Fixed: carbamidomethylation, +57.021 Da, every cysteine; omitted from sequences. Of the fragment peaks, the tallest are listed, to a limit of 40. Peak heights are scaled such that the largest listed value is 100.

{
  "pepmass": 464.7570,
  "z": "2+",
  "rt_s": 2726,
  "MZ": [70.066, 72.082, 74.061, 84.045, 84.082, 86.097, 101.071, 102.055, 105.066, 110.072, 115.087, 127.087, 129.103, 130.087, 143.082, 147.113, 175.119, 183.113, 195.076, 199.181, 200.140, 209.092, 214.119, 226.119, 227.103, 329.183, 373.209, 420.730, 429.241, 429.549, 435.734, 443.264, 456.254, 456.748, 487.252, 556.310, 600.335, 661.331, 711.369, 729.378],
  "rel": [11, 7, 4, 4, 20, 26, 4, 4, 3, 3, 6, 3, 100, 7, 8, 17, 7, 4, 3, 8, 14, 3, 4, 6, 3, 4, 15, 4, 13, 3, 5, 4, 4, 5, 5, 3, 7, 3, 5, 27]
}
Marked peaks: 70.066 -> P immonium | 84.045 -> E-H2O immonium | 84.082 -> K-NH3 immonium | 86.097 -> L/I immonium | 102.055 -> E immonium | 129.103 -> y1-H2O | 130.087 -> y1-NH3 | 147.113 -> y1 | 183.113 -> b2-NH3 | 200.140 -> b2 | 209.092 -> int. PE-H2O | 227.103 -> int. PE | 329.183 -> b3 | 373.209 -> y3 | 420.730 -> y7-NH3²⁺ | 429.241 -> y7²⁺ | 487.252 -> y4 | 556.310 -> b5 | 600.335 -> y5 | 711.369 -> y6-H2O | 729.378 -> y6
Suggested sequence: AKELNPEK (prob. 90%)
Modifications: none
Elemental formula: C40H69N11O14
Cleavages seen: 6 of 7
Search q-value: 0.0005

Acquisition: Recorded for this sample: organism: Synechococcus; treatment: cyanophage infection. Protease: trypsin. Which instrument and fragmentation? Q Exactive and HCD.